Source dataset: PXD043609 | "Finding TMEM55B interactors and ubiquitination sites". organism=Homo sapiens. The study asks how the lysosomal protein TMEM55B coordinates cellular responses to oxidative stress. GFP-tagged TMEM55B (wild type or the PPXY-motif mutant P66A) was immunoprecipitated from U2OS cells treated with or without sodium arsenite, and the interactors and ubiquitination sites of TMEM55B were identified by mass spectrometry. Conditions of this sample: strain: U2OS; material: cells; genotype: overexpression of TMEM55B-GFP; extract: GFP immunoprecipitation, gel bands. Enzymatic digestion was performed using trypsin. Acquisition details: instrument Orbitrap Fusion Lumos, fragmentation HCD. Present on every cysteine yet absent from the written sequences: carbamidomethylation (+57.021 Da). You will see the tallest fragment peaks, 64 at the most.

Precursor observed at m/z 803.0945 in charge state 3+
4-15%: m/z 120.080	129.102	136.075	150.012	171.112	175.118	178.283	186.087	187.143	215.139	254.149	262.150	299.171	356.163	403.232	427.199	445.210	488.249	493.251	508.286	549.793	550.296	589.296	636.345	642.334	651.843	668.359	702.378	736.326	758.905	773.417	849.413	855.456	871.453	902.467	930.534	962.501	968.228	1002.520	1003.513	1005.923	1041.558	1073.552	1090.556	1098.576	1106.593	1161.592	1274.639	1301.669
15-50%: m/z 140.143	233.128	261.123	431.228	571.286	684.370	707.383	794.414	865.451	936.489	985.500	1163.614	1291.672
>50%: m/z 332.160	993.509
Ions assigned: 175.118 y1 | 262.150 y2 | 508.286 y4 | 636.345 y5 | 707.383 y6 | 794.414 y7 | 865.451 y8 | 936.489 y9 | 993.509 y10 | 1106.593 y11 | 1163.614 y12 | 1291.672 y13 | 261.123 b2 | 332.160 b3 | 431.228 b4 | 488.249 b5 | 589.296 b6 | 702.378 b7 | 773.417 b8 | 902.467 b9 | 1003.513 b10 | 1301.669 b13 | 1274.639 y13-NH3 | 571.286 b6-H2O | 684.370 b7-H2O | 985.500 b10-H2O | 1098.576 b11-H2O | 233.128 a2 | 403.232 a4 | 171.112 int(AV) | 186.087 int(QG) | 187.143 int(TL-CO) | 215.139 int(TL) | 299.171 int(IQG) | 120.080 imm(F)
ID: [+26.0157]-SFAVGTLAETIQGLGAASAQFVSR (likely)